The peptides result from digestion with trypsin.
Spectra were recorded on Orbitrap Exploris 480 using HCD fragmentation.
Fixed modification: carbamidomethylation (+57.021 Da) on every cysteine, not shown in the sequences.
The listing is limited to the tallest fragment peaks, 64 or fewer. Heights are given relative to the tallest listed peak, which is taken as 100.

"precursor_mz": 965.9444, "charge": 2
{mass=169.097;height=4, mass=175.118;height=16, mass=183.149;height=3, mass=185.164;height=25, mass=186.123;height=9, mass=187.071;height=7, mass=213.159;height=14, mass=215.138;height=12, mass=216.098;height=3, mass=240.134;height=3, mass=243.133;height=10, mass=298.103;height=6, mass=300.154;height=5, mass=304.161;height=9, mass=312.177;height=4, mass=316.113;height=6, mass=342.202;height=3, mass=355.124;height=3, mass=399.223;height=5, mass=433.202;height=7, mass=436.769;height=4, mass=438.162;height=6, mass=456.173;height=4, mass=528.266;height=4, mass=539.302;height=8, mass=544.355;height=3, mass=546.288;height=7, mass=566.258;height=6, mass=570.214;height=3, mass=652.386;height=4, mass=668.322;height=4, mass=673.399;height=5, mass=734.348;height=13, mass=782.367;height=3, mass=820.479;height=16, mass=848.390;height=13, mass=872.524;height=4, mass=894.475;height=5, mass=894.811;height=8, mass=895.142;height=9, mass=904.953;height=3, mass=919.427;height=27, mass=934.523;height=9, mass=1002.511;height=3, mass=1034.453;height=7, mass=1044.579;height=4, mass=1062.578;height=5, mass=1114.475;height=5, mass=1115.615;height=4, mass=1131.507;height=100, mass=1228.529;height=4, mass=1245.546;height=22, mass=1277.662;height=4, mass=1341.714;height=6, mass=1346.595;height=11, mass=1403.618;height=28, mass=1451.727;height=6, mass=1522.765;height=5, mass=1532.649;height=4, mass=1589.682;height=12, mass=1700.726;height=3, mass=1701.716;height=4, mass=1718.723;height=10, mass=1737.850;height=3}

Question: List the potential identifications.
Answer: {"VIEGEGTNPDANGMLEER": "confident"}

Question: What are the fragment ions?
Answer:
175.118  y1
185.164  a2
187.071  int(EG)
213.159  b2
215.138  int(IE-CO)
216.098  int(TN)
243.133  int(IE)
298.103  int(EGE-H2O)
300.154  int(IEG)
304.161  y2
316.113  int(EGE)
342.202  b3
399.223  b4
433.202  y3
528.266  b5
546.288  y4
566.258  y10^2
668.322  b7-H2O
734.348  y6
782.367  b8-H2O
848.390  y7
919.427  y8
1034.453  y9
1114.475  y10-NH3
1131.507  y10
1228.529  y11-NH3
1245.546  y11
1346.595  y12
1403.618  y13
1532.649  y14
1589.682  y15
1700.726  y16-H2O
1701.716  y16-H2O 13C
1718.723  y16

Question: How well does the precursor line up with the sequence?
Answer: Compared with the calculated m/z (965.9442), the error amounts to +0.2 ppm.

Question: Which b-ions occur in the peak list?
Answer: b2, b3, b4 and b5.

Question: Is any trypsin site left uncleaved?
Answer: No missed cleavages.